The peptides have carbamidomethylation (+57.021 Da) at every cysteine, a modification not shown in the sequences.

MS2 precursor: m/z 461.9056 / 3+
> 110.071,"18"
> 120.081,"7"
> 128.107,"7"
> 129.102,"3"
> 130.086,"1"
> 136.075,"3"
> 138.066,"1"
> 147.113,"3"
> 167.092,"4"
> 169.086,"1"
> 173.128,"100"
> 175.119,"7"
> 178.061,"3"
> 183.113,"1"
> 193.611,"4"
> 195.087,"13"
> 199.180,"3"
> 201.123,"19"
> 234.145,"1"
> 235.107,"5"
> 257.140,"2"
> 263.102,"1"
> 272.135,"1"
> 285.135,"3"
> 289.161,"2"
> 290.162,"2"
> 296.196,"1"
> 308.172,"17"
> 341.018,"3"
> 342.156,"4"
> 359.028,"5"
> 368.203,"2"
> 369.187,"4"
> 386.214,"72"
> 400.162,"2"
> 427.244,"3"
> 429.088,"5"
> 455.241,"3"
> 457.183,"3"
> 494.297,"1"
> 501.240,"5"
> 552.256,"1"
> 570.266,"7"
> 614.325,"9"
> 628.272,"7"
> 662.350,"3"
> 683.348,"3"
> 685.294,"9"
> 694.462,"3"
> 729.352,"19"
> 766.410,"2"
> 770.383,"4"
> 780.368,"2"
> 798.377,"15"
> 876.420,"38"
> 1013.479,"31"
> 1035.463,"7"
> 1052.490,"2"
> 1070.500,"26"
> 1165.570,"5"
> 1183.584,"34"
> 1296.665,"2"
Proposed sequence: SLIGHFDLDPNR (confidence 99%)
Mods: none; Precursor mass error: +0.5 ppm; Bond coverage: 11 of 11; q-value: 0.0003; Observed mass: 1382.695 Da; Residues the ladder does not order: none
Explained peaks: {"173.13": "a2", "386.21": "y3", "876.42": "y7", "1183.58": "y10", "1013.48": "y8", "1070.50": "y9", "201.12": "b2", "729.35": "y6", "110.07": "immonium H", "308.17": "IGH internal", "195.09": "GH internal", "614.33": "y5", "175.12": "y1", "120.08": "immonium F", "501.24": "y4", "235.11": "FD-CO internal", "1165.57": "y10-H2O", "369.19": "y3-NH3", "193.61": "y3++", "167.09": "GH-CO internal", "770.38": "b7", "342.16": "GHF internal", "285.14": "HF internal", "457.18": "GHFD internal", "455.24": "IGHF internal", "289.16": "y2", "400.16": "HFD internal", "1296.67": "y11", "257.14": "HF-CO internal", "1052.49": "y9-H2O", "368.20": "y3-H2O", "263.10": "FD internal", "296.20": "b3-H2O", "183.11": "b2-H2O", "272.14": "y2-NH3"}

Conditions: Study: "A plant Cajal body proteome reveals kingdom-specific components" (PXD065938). Material from Nicotiana benthamiana was analysed. Conditions of this sample: material: leaf nuclear fractions and isolated Cajal bodies; extract: fluorescence-activated sorted nuclei and particles, crosslink reversed; method: label-free, Orbitrap Exploris 480, top20 HCD; pooled peak list. Digest: trypsin. The software merged each recognised isotope cluster into one peak at charge 1.